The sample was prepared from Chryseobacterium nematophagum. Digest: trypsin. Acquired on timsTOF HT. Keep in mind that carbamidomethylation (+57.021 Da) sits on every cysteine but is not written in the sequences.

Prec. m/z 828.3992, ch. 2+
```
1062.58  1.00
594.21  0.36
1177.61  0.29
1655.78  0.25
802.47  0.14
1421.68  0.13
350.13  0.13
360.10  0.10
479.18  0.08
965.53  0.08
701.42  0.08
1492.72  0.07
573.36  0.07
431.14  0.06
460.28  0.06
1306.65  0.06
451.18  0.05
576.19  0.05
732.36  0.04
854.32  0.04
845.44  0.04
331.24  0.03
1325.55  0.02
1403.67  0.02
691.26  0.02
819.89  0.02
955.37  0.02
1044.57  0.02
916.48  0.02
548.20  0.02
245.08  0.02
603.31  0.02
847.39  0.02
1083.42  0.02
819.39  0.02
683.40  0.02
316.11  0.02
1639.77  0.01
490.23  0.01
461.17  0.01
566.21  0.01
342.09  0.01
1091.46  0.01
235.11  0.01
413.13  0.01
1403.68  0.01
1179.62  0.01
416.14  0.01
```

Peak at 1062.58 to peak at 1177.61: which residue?
The gap is 115.03, which matches aspartate (D), residue mass 115.03.

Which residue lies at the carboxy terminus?
K (lysine).

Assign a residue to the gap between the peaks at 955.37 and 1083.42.
Spacing 128.05 -> glutamine (Q), residue mass 128.06.

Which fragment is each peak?
331.24  y3 +IAK
460.28  y4 +E
573.36  y5 +L
701.42  y6 +Q
802.47  y7 +T
965.53  y8 +Y
1062.58  y9 +P
1177.61  y10 +D
1306.65  y11 +E
1421.68  y12 +D
1492.72  y13 +A
235.11  b2 +YA
350.13  b3 +D
479.18  b4 +E
594.21  b5 +D
691.26  b6 +P
854.32  b7 +Y
955.37  b8 +T
1083.42  b9 +Q
1325.55  b11 +LE
1044.57  y9-H2O
1403.67  y12-H2O
461.17  b4-H2O
576.19  b5-H2O
451.18  a4
566.21  a5
819.39  parent-H2O++
1655.78  parent
245.08  internal DE
316.11  internal ADE
342.09  internal DED-H2O
360.10  internal DED
431.14  internal ADED
490.23  internal PYTQ
603.31  internal PYTQL
732.36  internal PYTQLE
819.89  parent-H2O++ iso1

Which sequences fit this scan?
1. YADEDPYTQLEIAK, 99%

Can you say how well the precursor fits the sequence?
The m/z calculates to 828.3936, so the error is +6.8 ppm.

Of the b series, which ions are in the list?
b2, b3, b4, b5, b6, b7, b8, b9 and b11.

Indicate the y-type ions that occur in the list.
y3, y4, y5, y6, y7, y8, y9, y10, y11, y12 and y13.